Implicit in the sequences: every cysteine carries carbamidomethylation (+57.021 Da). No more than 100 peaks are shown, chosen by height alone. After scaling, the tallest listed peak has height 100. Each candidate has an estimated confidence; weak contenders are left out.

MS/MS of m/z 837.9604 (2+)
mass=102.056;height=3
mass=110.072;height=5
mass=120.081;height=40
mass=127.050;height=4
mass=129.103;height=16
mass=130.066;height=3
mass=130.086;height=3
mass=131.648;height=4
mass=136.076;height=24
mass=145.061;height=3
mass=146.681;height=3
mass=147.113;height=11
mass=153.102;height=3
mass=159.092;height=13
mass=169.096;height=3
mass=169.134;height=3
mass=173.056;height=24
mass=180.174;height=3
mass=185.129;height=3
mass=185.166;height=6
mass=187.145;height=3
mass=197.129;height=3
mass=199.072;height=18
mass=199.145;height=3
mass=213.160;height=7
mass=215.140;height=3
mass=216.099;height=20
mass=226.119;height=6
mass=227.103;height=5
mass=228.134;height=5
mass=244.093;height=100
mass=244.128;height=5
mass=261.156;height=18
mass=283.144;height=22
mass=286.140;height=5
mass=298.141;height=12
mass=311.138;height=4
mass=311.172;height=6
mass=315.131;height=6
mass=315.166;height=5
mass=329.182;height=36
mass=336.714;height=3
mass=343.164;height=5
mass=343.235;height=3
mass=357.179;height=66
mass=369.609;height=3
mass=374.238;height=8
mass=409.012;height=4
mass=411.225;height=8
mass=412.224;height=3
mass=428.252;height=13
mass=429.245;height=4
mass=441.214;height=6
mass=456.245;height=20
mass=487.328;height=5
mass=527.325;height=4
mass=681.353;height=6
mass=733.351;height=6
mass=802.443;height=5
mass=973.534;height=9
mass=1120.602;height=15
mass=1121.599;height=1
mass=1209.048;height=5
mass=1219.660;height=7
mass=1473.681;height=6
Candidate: N(+0.98)GALVVFTAANEILNK
Certainty: near certain, 98%
Lower-ranked matches: none in contention
Calculated monoisotopic mass: 1673.8988 Da; Error: +4.4 ppm; Intensity explained: 66%; Backbone bonds with an ion: 10 of 15; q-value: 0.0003; Precursor neutral mass: 1673.906 Da
Matched peaks: 102.056 imm(E), 120.081 imm(F), 129.103 y1-H2O, 130.086 y1-NH3, 145.061 a2, 147.113 y1, 173.056 b2, 185.129 int AL, 185.166 int LV-CO, 199.145 int VV, 213.160 int LV, 216.099 a3, 228.134 int LN, 244.093 b3, 244.128 y2-NH3, 261.156 y2, 315.131 int ANE, 329.182 a4, 357.179 b4, 374.238 y3, 428.252 a5, 456.245 b5, 487.328 y4, 973.534 y9, 1120.602 y10, 1121.599 y10 M+1, 1219.660 y11

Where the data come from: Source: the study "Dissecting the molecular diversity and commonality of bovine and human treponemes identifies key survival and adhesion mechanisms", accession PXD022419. Cleavage enzyme: trypsin. MS used: Q Exactive.